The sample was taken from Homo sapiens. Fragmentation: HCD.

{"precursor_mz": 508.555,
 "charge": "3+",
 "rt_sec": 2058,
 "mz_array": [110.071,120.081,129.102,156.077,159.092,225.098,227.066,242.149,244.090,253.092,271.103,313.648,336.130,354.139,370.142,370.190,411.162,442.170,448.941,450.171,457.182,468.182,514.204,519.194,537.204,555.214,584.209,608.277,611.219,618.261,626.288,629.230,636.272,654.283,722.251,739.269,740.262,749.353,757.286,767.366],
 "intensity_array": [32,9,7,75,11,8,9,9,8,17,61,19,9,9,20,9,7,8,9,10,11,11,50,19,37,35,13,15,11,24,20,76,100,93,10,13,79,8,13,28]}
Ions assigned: 110.071 -> Imm-H, 156.077 -> y1, 159.092 -> Imm-W, 225.098 -> internal-SH, 242.149 -> internal-LQ, 244.090 -> internal-QD, 253.092 -> y2-H2O, 271.103 -> y2, 336.130 -> b3-H2O, 354.139 -> b3, 370.142 -> y6-H2O²⁺, 411.162 -> b4, 450.171 -> b5-H2O, 457.182 -> y3, 468.182 -> b5, 514.204 -> y4, 537.204 -> b6-H2O, 555.214 -> b6, 611.219 -> y5-H2O, 626.288 -> a7, 629.230 -> y5, 636.272 -> b7-H2O, 654.283 -> b7, 740.262 -> y6-NH3, 749.353 -> b8-H2O, 757.286 -> y6, 767.366 -> b8
Rank 1: ESHGGSVLQDGWDH, secure, 99%
Elemental formula: C64H90N20O24 | Matched intensity: 84% | Backbone bonds with an ion: 11 of 13 | From protein: Lysozyme g-like protein 2 (LYG2, Q86SG7) | Observed mass: 1522.643 Da | Residues the ladder does not order: E1-H3